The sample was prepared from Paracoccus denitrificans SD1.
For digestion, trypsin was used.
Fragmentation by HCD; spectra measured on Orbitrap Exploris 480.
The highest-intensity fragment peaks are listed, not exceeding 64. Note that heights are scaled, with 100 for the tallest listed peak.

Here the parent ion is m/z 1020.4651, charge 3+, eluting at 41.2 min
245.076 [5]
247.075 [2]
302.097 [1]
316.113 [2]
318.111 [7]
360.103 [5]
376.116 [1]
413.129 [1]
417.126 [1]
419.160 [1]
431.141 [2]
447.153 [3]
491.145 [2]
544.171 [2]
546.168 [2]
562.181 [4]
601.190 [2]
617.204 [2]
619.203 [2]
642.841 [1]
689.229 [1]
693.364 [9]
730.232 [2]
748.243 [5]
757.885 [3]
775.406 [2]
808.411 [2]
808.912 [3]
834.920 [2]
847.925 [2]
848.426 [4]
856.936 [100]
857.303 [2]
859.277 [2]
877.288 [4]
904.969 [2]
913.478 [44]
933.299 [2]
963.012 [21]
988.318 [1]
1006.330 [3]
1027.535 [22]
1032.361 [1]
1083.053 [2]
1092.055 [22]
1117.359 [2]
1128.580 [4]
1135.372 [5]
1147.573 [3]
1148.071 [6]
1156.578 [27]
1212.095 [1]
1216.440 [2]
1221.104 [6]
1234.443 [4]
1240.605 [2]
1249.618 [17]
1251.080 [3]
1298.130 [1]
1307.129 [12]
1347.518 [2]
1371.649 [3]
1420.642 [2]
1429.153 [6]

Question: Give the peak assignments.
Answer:
ion	m/z
internal DE	245.076
internal MD	247.075
internal EDG	302.097
internal GEE	316.113
b3	318.111
internal DED	360.103
internal MDE	376.116
internal DEDG	417.126
a4	419.160
internal EDGE	431.141
b4	447.153
internal MDED	491.145
b5-18	544.171
b5	562.181
b6-18	601.190
b6	619.203
y14^2	642.841
y15^2	693.364
b7-18	730.232
b7	748.243
y16^2	757.885
y9	775.406
y17^2	808.411
y17^2 iso1	808.912
y18-18^2	847.925
y18-17^2	848.426
y18^2	856.936
b8-18	859.277
b8	877.288
y19-17^2	904.969
y19^2	913.478
y20^2	963.012
b9-18	988.318
b9	1006.330
y21^2	1027.535
y22-18^2	1083.053
y22^2	1092.055
b10-18	1117.359
y13	1128.580
b10	1135.372
y23-18^2	1147.573
y23-17^2	1148.071
y23^2	1156.578
y24-18^2	1212.095
b11-18	1216.440
y24^2	1221.104
b11	1234.443
y25-18^2	1240.605
y25^2	1249.618
y26-18^2	1298.130
y26^2	1307.129
b12	1347.518
y27^2	1371.649
y28-17^2	1420.642
y28^2	1429.153

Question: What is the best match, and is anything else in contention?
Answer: AMDEDGEEEEVLPTETRPAANTAGAAGTAR (prob. 0.99)

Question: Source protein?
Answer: RNA polymerase sigma factor RpoD (rpoD, A1B9E4), residues 188 to 217.

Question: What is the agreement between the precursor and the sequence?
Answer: Calculation gives m/z 1020.4668, hence an error of -1.7 ppm.

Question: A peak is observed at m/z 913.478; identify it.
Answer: For m/z 913.478, the assignment is y19^2: the last 19 residues (LPTETRPAANTAGAAGTAR), charge 2+.